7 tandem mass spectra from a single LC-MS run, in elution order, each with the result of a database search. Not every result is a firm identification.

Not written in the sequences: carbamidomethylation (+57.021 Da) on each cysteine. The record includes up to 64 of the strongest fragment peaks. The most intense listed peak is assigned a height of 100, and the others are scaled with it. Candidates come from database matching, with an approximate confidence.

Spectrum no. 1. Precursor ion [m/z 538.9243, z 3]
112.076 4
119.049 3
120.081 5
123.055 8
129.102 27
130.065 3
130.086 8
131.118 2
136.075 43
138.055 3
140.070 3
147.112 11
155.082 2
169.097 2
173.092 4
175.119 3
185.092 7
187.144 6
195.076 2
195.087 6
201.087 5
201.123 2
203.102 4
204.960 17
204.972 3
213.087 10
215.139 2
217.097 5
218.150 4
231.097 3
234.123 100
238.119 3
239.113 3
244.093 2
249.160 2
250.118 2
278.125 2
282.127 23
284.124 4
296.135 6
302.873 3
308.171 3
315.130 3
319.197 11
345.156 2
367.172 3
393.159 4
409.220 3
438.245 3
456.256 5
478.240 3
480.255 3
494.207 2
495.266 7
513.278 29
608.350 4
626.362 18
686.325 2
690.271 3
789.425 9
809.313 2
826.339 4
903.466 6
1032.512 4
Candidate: MKETAENYLGHTAK and a sodium ion in place of a proton (+21.982 Da), position not fixed by the fragments - probable, 90%
Protein: Stress-70 protein, mitochondrial (Hspa9, P38647) | Protein positions: 174-187 | Organism: Mus musculus
Peak assignments:
112.076 4 unassigned
119.049 3 unassigned
120.081 5 unassigned
123.055 8 unassigned
129.102 27 y(1)-H2O
130.065 3 unassigned
130.086 8 y(1)-NH3
131.118 2 unassigned
136.075 43 imm. Y
138.055 3 unassigned
140.070 3 unassigned
147.112 11 y(1)
155.082 2 unassigned
169.097 2 unassigned
173.092 4 unassigned
175.119 3 unassigned
185.092 7 unassigned
187.144 6 unassigned
195.076 2 unassigned
195.087 6 unassigned
201.087 5 unassigned
201.123 2 y(2)-NH3
203.102 4 unassigned
204.960 17 unassigned
204.972 3 unassigned
213.087 10 unassigned
215.139 2 unassigned
217.097 5 unassigned
218.150 4 y(2)
231.097 3 unassigned
234.123 100 unassigned
238.119 3 unassigned
239.113 3 unassigned
244.093 2 unassigned
249.160 2 unassigned
250.118 2 unassigned
278.125 2 int GHT-H2O
282.127 23 unassigned
284.124 4 unassigned
296.135 6 int GHT
302.873 3 unassigned
308.171 3 int LGH
315.130 3 int AEN
319.197 11 y(3)
345.156 2 unassigned
367.172 3 int GHTA
393.159 4 b(3)-H2O
409.220 3 int LGHT
438.245 3 y(4)-H2O
456.256 5 y(4)
478.240 3 unassigned
480.255 3 unassigned
494.207 2 b(4)-H2O
495.266 7 y(5)-H2O
513.278 29 y(5)
608.350 4 y(6)-H2O
626.362 18 y(6)
686.325 2 unassigned
690.271 3 unassigned
789.425 9 y(7)
809.313 2 b(7)-NH3
826.339 4 b(7)
903.466 6 y(8)
1032.512 4 y(9)

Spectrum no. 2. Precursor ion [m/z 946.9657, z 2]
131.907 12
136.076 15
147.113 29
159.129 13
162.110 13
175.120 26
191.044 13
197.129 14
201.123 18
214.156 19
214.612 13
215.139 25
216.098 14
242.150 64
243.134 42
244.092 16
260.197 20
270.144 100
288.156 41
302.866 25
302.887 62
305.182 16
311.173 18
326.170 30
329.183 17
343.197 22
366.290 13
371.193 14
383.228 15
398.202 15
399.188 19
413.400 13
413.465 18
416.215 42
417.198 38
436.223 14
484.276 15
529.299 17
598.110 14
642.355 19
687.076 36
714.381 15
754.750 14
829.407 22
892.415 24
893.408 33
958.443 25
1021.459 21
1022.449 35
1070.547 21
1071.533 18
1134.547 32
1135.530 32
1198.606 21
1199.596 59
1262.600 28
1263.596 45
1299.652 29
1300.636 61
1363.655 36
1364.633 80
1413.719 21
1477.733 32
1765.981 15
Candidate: SSIQITGALEDQM[+15.9949]NQ[+0.9840]LK - unlikely, 35%; or SSIQITGALEDQM[+15.9949]N[+0.9840]QLK - unlikely, 35%; or SSIQITGALEDQ[+0.9840]M[+15.9949]NQLK - unlikely, 30%
Protein: Alpha-actinin-2 (Actn2, Q9JI91) | Protein positions: 663-679 | Organism: Mus musculus
Peak assignments for the first candidate:
131.907 12 unassigned
136.076 15 unassigned
147.113 29 y(1)
159.129 13 unassigned
162.110 13 unassigned
175.120 26 unassigned
191.044 13 unassigned
197.129 14 unassigned
201.123 18 unassigned
214.156 19 unassigned
214.612 13 unassigned
215.139 25 unassigned
216.098 14 unassigned
242.150 64 int GAL
243.134 42 unassigned
244.092 16 unassigned
260.197 20 y(2)
270.144 100 b(3)-H2O
288.156 41 b(3)
302.866 25 unassigned
302.887 62 unassigned
305.182 16 unassigned
311.173 18 int SIQ-H2O
326.170 30 unassigned
329.183 17 int SIQ
343.197 22 int QIT
366.290 13 unassigned
371.193 14 int GALE
383.228 15 unassigned
398.202 15 b(4)-H2O
399.188 19 b(4)-NH3
413.400 13 unassigned
413.465 18 unassigned
416.215 42 b(4)
417.198 38 unassigned
436.223 14 unassigned
484.276 15 unassigned
529.299 17 b(5)
598.110 14 unassigned
642.355 19 unassigned
687.076 36 unassigned
714.381 15 y(6)-CH4SO
754.750 14 unassigned
829.407 22 y(7)-CH4SO
892.415 24 unassigned
893.408 33 y(7)
958.443 25 unassigned
1021.459 21 unassigned
1022.449 35 y(8)
1070.547 21 unassigned
1071.533 18 y(9)-CH4SO
1134.547 32 unassigned
1135.530 32 y(9)
1198.606 21 unassigned
1199.596 59 y(11)-CH4SO
1262.600 28 unassigned
1263.596 45 y(11)
1299.652 29 unassigned
1300.636 61 y(12)-CH4SO
1363.655 36 unassigned
1364.633 80 y(12)
1413.719 21 y(13)-CH4SO
1477.733 32 y(13)
1765.981 15 unassigned

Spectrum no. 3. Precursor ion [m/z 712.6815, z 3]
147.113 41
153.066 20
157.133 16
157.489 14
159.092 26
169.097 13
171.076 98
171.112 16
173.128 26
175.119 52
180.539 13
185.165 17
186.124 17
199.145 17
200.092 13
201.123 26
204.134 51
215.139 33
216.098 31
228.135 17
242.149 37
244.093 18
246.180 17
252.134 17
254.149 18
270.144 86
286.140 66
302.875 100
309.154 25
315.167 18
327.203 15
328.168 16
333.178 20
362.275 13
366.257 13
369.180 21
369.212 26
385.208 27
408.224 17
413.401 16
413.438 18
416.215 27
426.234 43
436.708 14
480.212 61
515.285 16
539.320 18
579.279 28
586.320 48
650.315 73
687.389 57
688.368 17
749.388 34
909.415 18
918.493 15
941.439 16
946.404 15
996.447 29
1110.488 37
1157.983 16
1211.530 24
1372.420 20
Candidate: [+42.0106]-GAVVGIDLGTTNSCVAVM[+15.9949]EGK - probable, 90%
Modifications: acetylation on the N-terminus and oxidation on M18 | Error: -0.6 ppm | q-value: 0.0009 | Protein: Stress-70 protein, mitochondrial (Hspa9, P38647) | Protein positions: 53-73 | Organism: Mus musculus
Peak assignments:
147.113 41 y(1)
153.066 20 b(2)-H2O
157.133 16 unassigned
157.489 14 unassigned
159.092 26 unassigned
169.097 13 unassigned
171.076 98 b(2)
171.112 16 int AV
173.128 26 unassigned
175.119 52 unassigned
180.539 13 unassigned
185.165 17 unassigned
186.124 17 y(2)-H2O
199.145 17 int VV
200.092 13 unassigned
201.123 26 unassigned
204.134 51 y(2)
215.139 33 unassigned
216.098 31 int TN
228.135 17 unassigned
242.149 37 a(3)
244.093 18 unassigned
246.180 17 unassigned
252.134 17 b(3)-H2O
254.149 18 unassigned
270.144 86 b(3)
286.140 66 int GID
302.875 100 unassigned
309.154 25 unassigned
315.167 18 y(3)-H2O
327.203 15 int AVVG
328.168 16 unassigned
333.178 20 y(3)
362.275 13 unassigned
366.257 13 unassigned
369.180 21 unassigned
369.212 26 b(4)
385.208 27 int VGID
408.224 17 b(5)-H2O
413.401 16 unassigned
413.438 18 unassigned
416.215 27 y(4)-CH4SO
426.234 43 b(5)
436.708 14 unassigned
480.212 61 y(4)
515.285 16 y(5)-CH4SO
539.320 18 b(6)
579.279 28 y(5)
586.320 48 y(6)-CH4SO
650.315 73 y(6)
687.389 57 unassigned
688.368 17 unassigned
749.388 34 y(7)
909.415 18 y(8)
918.493 15 unassigned
941.439 16 unassigned
946.404 15 unassigned
996.447 29 y(9)
1110.488 37 y(10)
1157.983 16 unassigned
1211.530 24 y(11)
1372.420 20 unassigned

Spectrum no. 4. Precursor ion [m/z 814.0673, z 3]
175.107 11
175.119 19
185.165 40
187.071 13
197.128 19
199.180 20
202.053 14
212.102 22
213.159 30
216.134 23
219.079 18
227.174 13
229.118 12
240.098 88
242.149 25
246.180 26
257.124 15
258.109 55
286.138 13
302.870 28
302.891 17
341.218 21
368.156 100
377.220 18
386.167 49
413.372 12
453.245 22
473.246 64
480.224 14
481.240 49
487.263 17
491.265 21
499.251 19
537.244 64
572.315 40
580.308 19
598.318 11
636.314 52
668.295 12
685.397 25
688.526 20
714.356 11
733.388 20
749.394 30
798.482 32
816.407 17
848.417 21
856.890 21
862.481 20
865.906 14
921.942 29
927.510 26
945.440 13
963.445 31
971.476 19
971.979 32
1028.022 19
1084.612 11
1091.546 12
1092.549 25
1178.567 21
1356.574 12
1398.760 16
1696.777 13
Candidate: no reliable match

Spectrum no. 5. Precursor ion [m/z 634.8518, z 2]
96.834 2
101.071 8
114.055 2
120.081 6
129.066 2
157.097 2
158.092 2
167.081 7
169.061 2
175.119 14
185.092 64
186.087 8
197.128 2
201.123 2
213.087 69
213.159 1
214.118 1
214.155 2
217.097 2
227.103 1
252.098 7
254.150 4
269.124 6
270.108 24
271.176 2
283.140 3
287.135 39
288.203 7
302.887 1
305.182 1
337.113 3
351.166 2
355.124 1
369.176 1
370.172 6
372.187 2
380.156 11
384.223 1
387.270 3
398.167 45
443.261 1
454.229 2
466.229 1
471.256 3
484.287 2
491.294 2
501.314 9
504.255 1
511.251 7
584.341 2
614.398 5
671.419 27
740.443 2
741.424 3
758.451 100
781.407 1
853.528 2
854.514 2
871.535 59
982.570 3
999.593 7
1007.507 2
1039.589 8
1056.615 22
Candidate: [+26.0157]-DAGQISGLNVLR - probable, 85%
Modifications: an acetaldehyde adduct on the N-terminus | Error: +0.5 ppm | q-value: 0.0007 | Protein: Stress-70 protein, mitochondrial (Hspa9, P38647) | Protein positions: 207-218 | Organism: Mus musculus
Peak assignments:
96.834 2 unassigned
101.071 8 imm. Q
114.055 2 a(1)
120.081 6 unassigned
129.066 2 int AG
157.097 2 unassigned
158.092 2 y(1)-NH3
167.081 7 unassigned
169.061 2 unassigned
175.119 14 y(1)
185.092 64 a(2)
186.087 8 int GQ
197.128 2 unassigned
201.123 2 int IS
213.087 69 b(2)
213.159 1 int VL
214.118 1 int NV
214.155 2 unassigned
217.097 2 unassigned
227.103 1 unassigned
252.098 7 b(3)-H2O
254.150 4 unassigned
269.124 6 unassigned
270.108 24 b(3)
271.176 2 y(2)-NH3
283.140 3 unassigned
287.135 39 unassigned
288.203 7 y(2)
302.887 1 unassigned
305.182 1 unassigned
337.113 3 unassigned
351.166 2 unassigned
355.124 1 unassigned
369.176 1 unassigned
370.172 6 a(4)
372.187 2 int SGLN
380.156 11 b(4)-H2O
384.223 1 int GLNV
387.270 3 y(3)
398.167 45 b(4)
443.261 1 unassigned
454.229 2 unassigned
466.229 1 unassigned
471.256 3 unassigned
484.287 2 y(4)-NH3
491.294 2 y(9)-H2O++
501.314 9 y(4)
504.255 1 unassigned
511.251 7 b(5)
584.341 2 unassigned
614.398 5 y(5)
671.419 27 y(6)
740.443 2 y(7)-H2O
741.424 3 y(7)-NH3
758.451 100 y(7)
781.407 1 unassigned
853.528 2 y(8)-H2O
854.514 2 y(8)-NH3
871.535 59 y(8)
982.570 3 y(9)-NH3
999.593 7 y(9)
1007.507 2 unassigned
1039.589 8 y(10)-NH3
1056.615 22 y(10)

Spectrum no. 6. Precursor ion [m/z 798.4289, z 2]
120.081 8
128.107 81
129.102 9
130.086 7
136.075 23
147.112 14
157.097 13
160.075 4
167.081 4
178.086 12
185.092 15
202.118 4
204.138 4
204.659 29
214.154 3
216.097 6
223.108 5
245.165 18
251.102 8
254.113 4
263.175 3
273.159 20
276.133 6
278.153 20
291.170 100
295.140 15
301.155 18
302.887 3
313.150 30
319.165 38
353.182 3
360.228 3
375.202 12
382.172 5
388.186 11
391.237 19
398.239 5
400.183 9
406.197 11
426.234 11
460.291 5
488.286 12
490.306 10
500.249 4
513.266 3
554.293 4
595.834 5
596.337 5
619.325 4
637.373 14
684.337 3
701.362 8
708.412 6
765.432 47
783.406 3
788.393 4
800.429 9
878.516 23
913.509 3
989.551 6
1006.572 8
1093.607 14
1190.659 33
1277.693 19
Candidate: [+42.0106]-LYSPSQIGAFVLMK - likely, 70%
Peak assignments:
120.081 8 imm. F
128.107 81 a(1)
129.102 9 y(1)-H2O
130.086 7 y(1)-NH3
136.075 23 imm. Y
147.112 14 y(1)
157.097 13 int SP-CO
160.075 4 unassigned
167.081 4 int SP-H2O
178.086 12 unassigned
185.092 15 int SP
202.118 4 unassigned
204.138 4 unassigned
204.659 29 unassigned
214.154 3 unassigned
216.097 6 int SQ
223.108 5 int YS-CO
245.165 18 unassigned
251.102 8 int YS
254.113 4 unassigned
263.175 3 unassigned
273.159 20 unassigned
276.133 6 int GAF
278.153 20 y(2)
291.170 100 a(2)
295.140 15 int PSQ-H2O
301.155 18 b(2)-H2O
302.887 3 unassigned
313.150 30 int PSQ
319.165 38 b(2)
353.182 3 unassigned
360.228 3 int FVL
375.202 12 int GAFV
382.172 5 unassigned
388.186 11 b(3)-H2O
391.237 19 y(3)
398.239 5 unassigned
400.183 9 int SPSQ
406.197 11 b(3)
426.234 11 int PSQI
460.291 5 unassigned
488.286 12 unassigned
490.306 10 y(4)
500.249 4 unassigned
513.266 3 unassigned
554.293 4 int PSQIGA
595.834 5 y(11)++
596.337 5 y(11)++ iso1
619.325 4 unassigned
637.373 14 y(5)
684.337 3 unassigned
701.362 8 unassigned
708.412 6 y(6)
765.432 47 y(7)
783.406 3 unassigned
788.393 4 unassigned
800.429 9 unassigned
878.516 23 y(8)
913.509 3 unassigned
989.551 6 y(9)-NH3
1006.572 8 y(9)
1093.607 14 y(10)
1190.659 33 y(11)
1277.693 19 y(12)

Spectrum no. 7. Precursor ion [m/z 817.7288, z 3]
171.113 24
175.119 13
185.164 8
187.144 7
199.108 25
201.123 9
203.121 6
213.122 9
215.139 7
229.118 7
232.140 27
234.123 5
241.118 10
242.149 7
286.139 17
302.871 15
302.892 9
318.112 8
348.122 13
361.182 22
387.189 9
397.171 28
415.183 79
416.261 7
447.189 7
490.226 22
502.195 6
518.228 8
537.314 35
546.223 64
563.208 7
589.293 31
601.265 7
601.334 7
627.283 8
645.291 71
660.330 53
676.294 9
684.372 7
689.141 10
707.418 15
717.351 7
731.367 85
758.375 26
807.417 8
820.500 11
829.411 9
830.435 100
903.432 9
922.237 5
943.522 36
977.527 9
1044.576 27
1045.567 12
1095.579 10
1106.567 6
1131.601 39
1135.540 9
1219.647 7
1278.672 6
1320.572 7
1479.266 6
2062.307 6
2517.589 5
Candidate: [+26.0157]-TASEMVLADDNFSTIVAAVEEGR - probable, 90%
Modifications: an acetaldehyde adduct on the N-terminus | Error: +0.4 ppm | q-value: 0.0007
Peak assignments:
171.113 24 a(2)
175.119 13 y(1)
185.164 8 unassigned
187.144 7 int TI-CO
199.108 25 b(2)
201.123 9 int VE-CO
203.121 6 unassigned
213.122 9 unassigned
215.139 7 int TI
229.118 7 int VE
232.140 27 y(2)
234.123 5 unassigned
241.118 10 unassigned
242.149 7 int VAA
286.139 17 b(3)
302.871 15 unassigned
302.892 9 unassigned
318.112 8 unassigned
348.122 13 int SEM
361.182 22 y(3)
387.189 9 a(4)
397.171 28 b(4)-H2O
415.183 79 b(4)
416.261 7 unassigned
447.189 7 int SEMV
490.226 22 y(4)
502.195 6 unassigned
518.228 8 a(5)
537.314 35 unassigned
546.223 64 b(5)
563.208 7 unassigned
589.293 31 y(5)
601.265 7 unassigned
601.334 7 unassigned
627.283 8 b(6)-H2O
645.291 71 b(6)
660.330 53 y(6)
676.294 9 unassigned
684.372 7 unassigned
689.141 10 unassigned
707.418 15 unassigned
717.351 7 unassigned
731.367 85 y(7)
758.375 26 b(7)
807.417 8 unassigned
820.500 11 unassigned
829.411 9 b(8)
830.435 100 y(8)
903.432 9 unassigned
922.237 5 unassigned
943.522 36 y(9)
977.527 9 unassigned
1044.576 27 y(10)
1045.567 12 unassigned
1095.579 10 unassigned
1106.567 6 unassigned
1131.601 39 y(11)
1135.540 9 unassigned
1219.647 7 unassigned
1278.672 6 y(12)
1320.572 7 b(12)
1479.266 6 unassigned
2062.307 6 unassigned
2517.589 5 unassigned

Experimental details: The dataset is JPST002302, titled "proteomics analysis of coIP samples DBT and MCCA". The sample originates from Mus musculus. Sample conditions: genotype: wild type; treatment: IgG control pull-down. The digestion used trypsin. Acquisition: HCD on Q Exactive.